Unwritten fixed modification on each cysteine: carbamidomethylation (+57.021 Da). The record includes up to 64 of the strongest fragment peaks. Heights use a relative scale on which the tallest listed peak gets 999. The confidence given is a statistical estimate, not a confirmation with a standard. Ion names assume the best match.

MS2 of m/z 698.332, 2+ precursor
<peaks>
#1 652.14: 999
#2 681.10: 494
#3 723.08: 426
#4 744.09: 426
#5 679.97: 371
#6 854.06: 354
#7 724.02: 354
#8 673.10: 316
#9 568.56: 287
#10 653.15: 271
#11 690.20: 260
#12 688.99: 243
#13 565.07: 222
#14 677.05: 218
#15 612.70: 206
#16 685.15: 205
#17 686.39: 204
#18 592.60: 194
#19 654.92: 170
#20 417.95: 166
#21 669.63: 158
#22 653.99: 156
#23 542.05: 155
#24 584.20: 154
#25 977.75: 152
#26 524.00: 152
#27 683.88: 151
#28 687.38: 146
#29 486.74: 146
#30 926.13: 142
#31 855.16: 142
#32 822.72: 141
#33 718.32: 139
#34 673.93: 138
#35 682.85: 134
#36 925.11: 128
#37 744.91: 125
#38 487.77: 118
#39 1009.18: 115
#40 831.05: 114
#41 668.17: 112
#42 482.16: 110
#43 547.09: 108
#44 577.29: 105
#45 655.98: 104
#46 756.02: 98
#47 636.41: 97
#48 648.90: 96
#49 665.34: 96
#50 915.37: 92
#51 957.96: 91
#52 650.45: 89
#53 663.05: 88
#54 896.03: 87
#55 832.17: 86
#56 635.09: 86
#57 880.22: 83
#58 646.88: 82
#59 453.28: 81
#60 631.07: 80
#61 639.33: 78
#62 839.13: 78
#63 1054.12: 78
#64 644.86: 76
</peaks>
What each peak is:
- 417.95: y3+
- 524.00: b5-H2O+
- 542.05: b5+
- 547.09: y4-H2O+
- 565.07: y4+
- 584.20: y10++
- 635.09: y5-NH3+
- 652.14: y5+
- 653.15: y5+ iso1
- 673.10: b6+
- 673.93: b6+ iso1
- 723.08: y6+
- 744.09: b7+
- 744.91: b7+ iso1
- 854.06: y7+
- 855.16: y7+ iso1
- 925.11: y8+
- 1054.12: y9+
Candidates:
* EVIEAMASFNER - confident
Molecular formula: C59H94N16O21S | Backbone bonds with an ion: 8 of 11 | Precursor neutral mass: 1394.649 Da | Residues the ladder does not order: E1-V2, N10-R12

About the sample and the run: Proteins were proteolysed with trypsin. Fragmentation by CID. Fragment tolerance: 0.5 m/z.